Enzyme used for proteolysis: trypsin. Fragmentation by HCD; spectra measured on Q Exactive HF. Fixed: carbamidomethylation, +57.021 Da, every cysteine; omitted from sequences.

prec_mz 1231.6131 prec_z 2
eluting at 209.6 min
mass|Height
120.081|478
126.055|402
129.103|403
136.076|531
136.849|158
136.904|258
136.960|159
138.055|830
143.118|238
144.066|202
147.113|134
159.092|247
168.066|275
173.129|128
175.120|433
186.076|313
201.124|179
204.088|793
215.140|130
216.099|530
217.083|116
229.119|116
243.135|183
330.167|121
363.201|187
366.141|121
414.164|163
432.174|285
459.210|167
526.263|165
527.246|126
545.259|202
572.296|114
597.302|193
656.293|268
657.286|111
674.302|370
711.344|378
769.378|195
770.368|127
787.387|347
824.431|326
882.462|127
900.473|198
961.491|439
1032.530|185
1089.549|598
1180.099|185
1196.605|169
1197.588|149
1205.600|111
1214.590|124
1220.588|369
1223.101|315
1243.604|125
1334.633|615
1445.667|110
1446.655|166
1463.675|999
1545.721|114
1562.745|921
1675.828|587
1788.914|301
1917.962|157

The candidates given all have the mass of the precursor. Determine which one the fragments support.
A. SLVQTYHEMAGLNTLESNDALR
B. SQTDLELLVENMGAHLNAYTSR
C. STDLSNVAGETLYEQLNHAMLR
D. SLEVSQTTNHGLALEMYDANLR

B. Counting the matched b and y ions gives 3 for A, 22 for B, 1 for C and 3 for D.

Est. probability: 0.99
Identified fragments: 136.076 [imm Y], 175.120 [y1], 201.124 [internal DL-CO], 215.140 [internal LE-CO], 216.099 [b2], 217.083 [internal TD], 229.119 [internal DL], 243.135 [internal LE], 330.167 [internal TDL], 363.201 [y3], 414.164 [b4-H2O], 432.174 [b4], 459.210 [internal TDLE], 526.263 [y4], 527.246 [b5-H2O], 545.259 [b5], 597.302 [y5], 656.293 [b6-H2O], 674.302 [b6], 711.344 [y6], 769.378 [b7-H2O], 787.387 [b7], 824.431 [y7], 882.462 [b8-H2O], 900.473 [b8], 961.491 [y8], 1032.530 [y9], 1089.549 [y10], 1220.588 [y11], 1223.101 [p-NH3^2], 1334.633 [y12], 1445.667 [y13-H2O], 1446.655 [y13-NH3], 1463.675 [y13], 1545.721 [y14-NH3], 1562.745 [y14], 1675.828 [y15], 1788.914 [y16], 1917.962 [y17]